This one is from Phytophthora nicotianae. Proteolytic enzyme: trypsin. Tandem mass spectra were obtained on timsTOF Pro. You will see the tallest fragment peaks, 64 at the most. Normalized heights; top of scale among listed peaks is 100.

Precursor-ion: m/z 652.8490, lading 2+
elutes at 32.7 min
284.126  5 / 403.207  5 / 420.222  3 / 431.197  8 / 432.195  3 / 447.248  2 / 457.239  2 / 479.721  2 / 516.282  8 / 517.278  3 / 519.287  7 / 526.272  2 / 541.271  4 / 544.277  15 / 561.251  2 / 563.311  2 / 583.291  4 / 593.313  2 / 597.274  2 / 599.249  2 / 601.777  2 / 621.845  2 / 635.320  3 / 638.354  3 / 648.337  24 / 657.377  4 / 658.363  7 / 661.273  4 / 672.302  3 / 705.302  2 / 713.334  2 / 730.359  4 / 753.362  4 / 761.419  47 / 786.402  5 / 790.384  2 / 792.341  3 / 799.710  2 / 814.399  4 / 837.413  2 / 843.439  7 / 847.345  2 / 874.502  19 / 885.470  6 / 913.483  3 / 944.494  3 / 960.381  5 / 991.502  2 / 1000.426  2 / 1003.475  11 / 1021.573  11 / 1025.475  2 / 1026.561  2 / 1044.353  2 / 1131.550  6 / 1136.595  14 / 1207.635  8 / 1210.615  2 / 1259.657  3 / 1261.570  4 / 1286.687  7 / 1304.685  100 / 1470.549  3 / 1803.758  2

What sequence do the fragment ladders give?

The precursor sits at m/z 652.8490 with charge 2+, so the neutral mass is 1303.683 Da.

The y-ion series, read from the C-terminus, with a start of 19.018 (water plus a proton):
y ion 420.222: +401.204 = a gap that this step does not resolve
y ion 519.287: +99.065 = V
y ion 648.337: +129.050 = E
y ion 761.419: +113.082 = L/I
y ion 874.502: +113.083 = L/I
y ion 1021.573: +147.071 = F
y ion 1136.595: +115.022 = D
y ion 1207.635: +71.040 = A
Remainder from the last y ion to MH+: 97.06 = P

b ions, from the N-terminus, starting at a proton (1.007):
b ion 284.126: +283.119 = maybe P + W; order not shown
b ion 431.197: +147.071 = F
b ion 544.277: +113.080 = L/I
b ion 786.402: +242.125 = maybe E + L/I, or K + N; order not shown
b ion 885.470: +99.068 = V
Delta (MH+ - H2O - last b): 401.21 = a gap that this step does not resolve

Sequence with mass gaps: PADFLLEV[gap 401.204]. Mass does not tell L from I, so L stands for either.

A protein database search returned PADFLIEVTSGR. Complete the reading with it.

401.204 = TSGR (calculated 401.202)
The peptide's calculated mass is 1303.677 Da.

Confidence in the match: secure
Peak identities: 284.126 (b3), 420.222 (y4), 431.197 (b4), 516.282 (a5), 519.287 (y5), 526.272 (b5-H2O), 544.277 (b5), 648.337 (y6), 761.419 (y7), 786.402 (b7), 874.502 (y8), 885.470 (b8), 1021.573 (y9), 1136.595 (y10), 1207.635 (y11), 1304.685 (p)